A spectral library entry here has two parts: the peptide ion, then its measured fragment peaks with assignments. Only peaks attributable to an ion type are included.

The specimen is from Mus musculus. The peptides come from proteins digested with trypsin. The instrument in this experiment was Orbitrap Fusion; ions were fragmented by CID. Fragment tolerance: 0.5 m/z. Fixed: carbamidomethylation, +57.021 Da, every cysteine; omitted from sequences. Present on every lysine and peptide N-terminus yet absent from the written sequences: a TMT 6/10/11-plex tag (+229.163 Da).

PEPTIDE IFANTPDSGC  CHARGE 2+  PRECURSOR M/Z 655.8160
236.02 / 8 y2+
343.28 / 7 b1+
490.39 / 9 b2+
535.24 / 67 y5+
536.13 / 5 y5+ 13C
561.37 / 7 b3+
636.25 / 18 y6+
647.11 / 79 precursor-H2O++
675.51 / 10 b4+
750.19 / 10 y7+
776.49 / 100 b5+
821.32 / 5 y8+
968.46 / 11 y9+
988.54 / 7 b7+
1075.65 / 22 b8+
1132.68 / 13 b9+
Certainty: 0.99

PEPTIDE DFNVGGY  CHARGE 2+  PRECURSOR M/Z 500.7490
165.09 / 8 y1-NH3+
182.13 / 51 y1+
239.21 / 33 y2+
296.17 / 54 y3+
345.23 / 2 b1+
395.32 / 8 y4+
491.96 / 39 precursor-H2O++
606.43 / 22 b3+
705.48 / 93 b4+
762.46 / 66 b5+
763.39 / 3 b5+ 13C
802.52 / 5 b6-NH3+
819.48 / 100 b6+
820.41 / 9 b6+ 13C
Certainty: 0.99